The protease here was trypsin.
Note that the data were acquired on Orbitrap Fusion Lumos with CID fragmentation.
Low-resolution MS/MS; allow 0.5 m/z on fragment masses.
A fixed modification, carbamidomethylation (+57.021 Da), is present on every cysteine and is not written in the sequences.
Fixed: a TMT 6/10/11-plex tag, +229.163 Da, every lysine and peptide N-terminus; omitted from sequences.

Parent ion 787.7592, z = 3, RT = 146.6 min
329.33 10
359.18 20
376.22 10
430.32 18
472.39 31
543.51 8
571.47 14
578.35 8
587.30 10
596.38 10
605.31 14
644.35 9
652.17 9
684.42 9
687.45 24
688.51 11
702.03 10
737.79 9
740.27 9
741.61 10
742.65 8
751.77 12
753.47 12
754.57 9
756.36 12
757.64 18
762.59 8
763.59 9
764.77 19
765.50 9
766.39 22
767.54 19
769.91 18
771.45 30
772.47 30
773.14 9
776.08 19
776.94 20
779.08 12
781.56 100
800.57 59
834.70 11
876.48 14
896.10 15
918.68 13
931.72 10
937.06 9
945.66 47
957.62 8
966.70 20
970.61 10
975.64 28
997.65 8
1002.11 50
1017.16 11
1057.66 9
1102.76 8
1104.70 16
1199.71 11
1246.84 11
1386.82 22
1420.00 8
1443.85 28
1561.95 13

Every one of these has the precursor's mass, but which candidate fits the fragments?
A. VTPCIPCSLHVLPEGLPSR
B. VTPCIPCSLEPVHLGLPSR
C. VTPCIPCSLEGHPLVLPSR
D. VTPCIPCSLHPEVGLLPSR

Best fit: C
b and y ions matched in the spectrum: 14 for A, 17 for B, 21 for C and 15 for D.

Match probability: 99%
Assigned peaks:
- 329.33: b1
- 359.18: y3
- 430.32: b2
- 472.39: y4
- 571.47: y5
- 684.42: y6
- 687.45: b4
- 688.51: b4+i
- 763.59: y7-H2O
- 781.56: y7
- 800.57: b5
- 896.10: b14^2
- 918.68: y8
- 945.66: b15^2
- 957.62: y9-H2O or y17-H2O^2
- 966.70: y17^2
- 975.64: y9
- 1002.11: b16^2
- 1017.16: y18^2
- 1057.66: b7
- 1104.70: y10
- 1199.71: y11-H2O
- 1386.82: b10
- 1443.85: b11
- 1561.95: y14